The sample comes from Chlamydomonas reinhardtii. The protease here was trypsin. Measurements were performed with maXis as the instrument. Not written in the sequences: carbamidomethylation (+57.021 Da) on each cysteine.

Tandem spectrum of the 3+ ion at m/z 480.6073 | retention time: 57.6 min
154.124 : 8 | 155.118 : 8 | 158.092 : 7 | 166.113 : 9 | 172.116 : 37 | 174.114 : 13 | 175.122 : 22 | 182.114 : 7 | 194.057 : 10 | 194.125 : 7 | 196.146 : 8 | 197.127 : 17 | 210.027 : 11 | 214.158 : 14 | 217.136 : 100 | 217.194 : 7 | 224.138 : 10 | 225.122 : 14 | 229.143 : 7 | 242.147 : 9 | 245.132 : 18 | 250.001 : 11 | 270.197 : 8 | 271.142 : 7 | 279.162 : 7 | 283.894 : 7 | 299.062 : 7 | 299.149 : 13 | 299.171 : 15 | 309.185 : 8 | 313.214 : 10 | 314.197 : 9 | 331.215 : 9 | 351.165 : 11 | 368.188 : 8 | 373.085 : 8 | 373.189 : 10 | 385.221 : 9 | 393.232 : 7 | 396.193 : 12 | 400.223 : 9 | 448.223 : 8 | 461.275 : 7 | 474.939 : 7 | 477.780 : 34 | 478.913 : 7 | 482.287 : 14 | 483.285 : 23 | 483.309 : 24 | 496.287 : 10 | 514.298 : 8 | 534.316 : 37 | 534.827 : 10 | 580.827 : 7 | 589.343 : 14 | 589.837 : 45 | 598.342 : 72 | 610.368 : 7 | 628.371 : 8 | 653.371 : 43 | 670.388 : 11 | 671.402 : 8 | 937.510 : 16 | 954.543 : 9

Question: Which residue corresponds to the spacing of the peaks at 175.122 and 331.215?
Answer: It works out to 156.093, which fits arginine (R) (residue mass 156.101).

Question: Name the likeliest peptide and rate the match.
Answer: MIQLGNLPLERR (99%)

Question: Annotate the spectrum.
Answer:
158.09,y1-17
166.11,y2^2
175.12,y1
217.14,a2
242.15,internal IQ
245.13,b2
299.17,internal QLG
314.20,y2-17
331.22,y2
373.19,b3
474.94,precursor-17^3
477.78,y8^2
496.29,internal PLER
534.32,y9^2
589.34,y10-18^2
589.84,y10-17^2
598.34,y10^2
653.37,y5-17
670.39,y5
937.51,y8-17
954.54,y8

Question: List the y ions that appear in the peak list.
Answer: y1, y2, y5, y8, y9 and y10.

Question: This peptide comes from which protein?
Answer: DNA-directed RNA polymerase subunit (CHLRE_12g529600v5, A0A2K3D4R2), residues 649 to 660.

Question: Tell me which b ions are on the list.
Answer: b2 and b3.

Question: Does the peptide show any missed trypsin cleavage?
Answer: 1; cleavage was missed after R11.